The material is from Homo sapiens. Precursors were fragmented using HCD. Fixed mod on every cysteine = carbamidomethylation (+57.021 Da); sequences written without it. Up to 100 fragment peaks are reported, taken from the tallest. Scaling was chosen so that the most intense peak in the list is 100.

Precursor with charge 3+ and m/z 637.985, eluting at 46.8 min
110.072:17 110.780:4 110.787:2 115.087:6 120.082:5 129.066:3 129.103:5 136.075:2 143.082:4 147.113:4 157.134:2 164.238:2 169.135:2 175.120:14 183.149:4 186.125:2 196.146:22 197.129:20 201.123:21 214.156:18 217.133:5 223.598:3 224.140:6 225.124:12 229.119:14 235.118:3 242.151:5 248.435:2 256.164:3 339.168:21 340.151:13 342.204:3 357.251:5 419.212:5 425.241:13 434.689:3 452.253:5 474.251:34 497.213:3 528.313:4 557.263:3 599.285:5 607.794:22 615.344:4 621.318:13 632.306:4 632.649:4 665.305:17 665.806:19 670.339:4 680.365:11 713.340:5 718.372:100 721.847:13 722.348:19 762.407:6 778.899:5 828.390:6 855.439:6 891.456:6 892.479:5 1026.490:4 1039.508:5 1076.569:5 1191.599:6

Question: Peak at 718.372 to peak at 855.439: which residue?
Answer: Taking the difference yields 137.067, in agreement with histidine (H), residue mass 137.059.

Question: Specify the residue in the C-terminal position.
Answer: Arginine (R).

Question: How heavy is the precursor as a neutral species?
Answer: Neutral mass = 3 × (m/z − 1.00728) = 1910.933 Da.

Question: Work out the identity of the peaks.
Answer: 110.072 is immonium H, 120.082 is immonium F, 175.120 is y1, 201.123 is internal LD-CO, 214.156 is a2, 224.140 is b2-H2O, 225.124 is b2-NH3, 229.119 is internal LD, 235.118 is internal HP, 242.151 is b2, 339.168 is b3-H2O, 340.151 is b3-NH3, 342.204 is internal LDI, 452.253 is b4-H2O, 474.251 is y4, 557.263 is y10++, 599.285 is y11-NH3++, 607.794 is y11++, 621.318 is y5, 632.306 is parent-NH3+++, 665.305 is y12++, 665.806 is y12++ M+1, 680.365 is b6-H2O, 713.340 is y13-NH3++, 718.372 is y6, 721.847 is y13++, 722.348 is y13++ M+1, 855.439 is y7, 1026.490 is y9, 1039.508 is b10-H2O

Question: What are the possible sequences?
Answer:
#1 QLDILDTSGNHPFPAMR (99%)

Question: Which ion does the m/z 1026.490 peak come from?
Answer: m/z 1026.490 is assigned as y9, that is, the last 9 residues (GNHPFPAMR), charge 1+.

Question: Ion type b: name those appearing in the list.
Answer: b2.

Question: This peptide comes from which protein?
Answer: Dexamethasone-induced Ras-related protein 1 (RASD1, Q9Y272), residues 73 to 89; the same sequence is also encoded elsewhere (other genes: 1).

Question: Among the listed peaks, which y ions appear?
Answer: y1, y4, y5, y6, y7, y9, y10, y11, y12 and y13.